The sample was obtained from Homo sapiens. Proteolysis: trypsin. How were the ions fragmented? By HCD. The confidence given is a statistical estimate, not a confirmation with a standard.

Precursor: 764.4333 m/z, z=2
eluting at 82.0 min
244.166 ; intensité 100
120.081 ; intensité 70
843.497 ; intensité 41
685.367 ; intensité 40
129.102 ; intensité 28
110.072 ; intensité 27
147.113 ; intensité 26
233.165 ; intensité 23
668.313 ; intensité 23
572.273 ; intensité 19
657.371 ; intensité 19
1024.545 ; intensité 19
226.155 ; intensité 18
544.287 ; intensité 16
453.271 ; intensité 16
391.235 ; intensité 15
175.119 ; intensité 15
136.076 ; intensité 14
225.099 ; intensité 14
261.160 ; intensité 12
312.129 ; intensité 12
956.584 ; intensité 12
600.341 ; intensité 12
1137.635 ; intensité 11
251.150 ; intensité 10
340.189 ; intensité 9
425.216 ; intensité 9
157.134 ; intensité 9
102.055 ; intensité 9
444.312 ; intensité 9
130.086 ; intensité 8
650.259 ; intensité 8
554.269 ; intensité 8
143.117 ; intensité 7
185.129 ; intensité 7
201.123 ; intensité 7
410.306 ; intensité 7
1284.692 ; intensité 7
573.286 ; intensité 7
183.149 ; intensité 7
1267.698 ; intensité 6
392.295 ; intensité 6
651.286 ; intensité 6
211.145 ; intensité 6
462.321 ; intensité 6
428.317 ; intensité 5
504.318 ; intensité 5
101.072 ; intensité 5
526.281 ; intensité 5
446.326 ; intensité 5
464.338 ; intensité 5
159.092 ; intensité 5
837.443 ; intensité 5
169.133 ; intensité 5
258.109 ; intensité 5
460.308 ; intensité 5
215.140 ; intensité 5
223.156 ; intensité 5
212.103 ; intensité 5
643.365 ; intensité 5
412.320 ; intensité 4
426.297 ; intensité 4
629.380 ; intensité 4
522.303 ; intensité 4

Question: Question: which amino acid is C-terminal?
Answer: K, that is, lysine.

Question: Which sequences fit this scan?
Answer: LFSSHLPIQ[+0.9840]LFPK
Posterior probability: 0.99

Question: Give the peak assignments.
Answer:
110.072: imm. H
120.081: imm. F
129.102: y1-H2O
130.086: y1-NH3
147.113: y1
183.149: int LP-CO
211.145: int LP
223.156: int HL-CO
225.099: int SH
226.155: y2-H2O
233.165: a2
244.166: y2
251.150: int HL
261.160: b2
312.129: int SSH
340.189: int PIQ[+0.9840]
391.235: y3
425.216: int SSHL
453.271: int LPIQ[+0.9840]
504.318: y4
554.269: b5-H2O
600.341: int PIQ[+0.9840]LF
657.371: a6
685.367: b6
843.497: y7
956.584: y8
1024.545: b9
1137.635: b10
1267.698: y11
1284.692: b11

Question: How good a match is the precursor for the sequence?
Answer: The theoretical m/z is 764.4321, which gives an error of +1.5 ppm.

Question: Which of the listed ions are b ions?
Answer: b2, b6, b9, b10 and b11.

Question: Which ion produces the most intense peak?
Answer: Ion: y2. m/z: 244.166. Corresponds to the last 2 residues (PK), charge 1+.

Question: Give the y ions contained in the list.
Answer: y1, y2, y3, y4, y7, y8 and y11.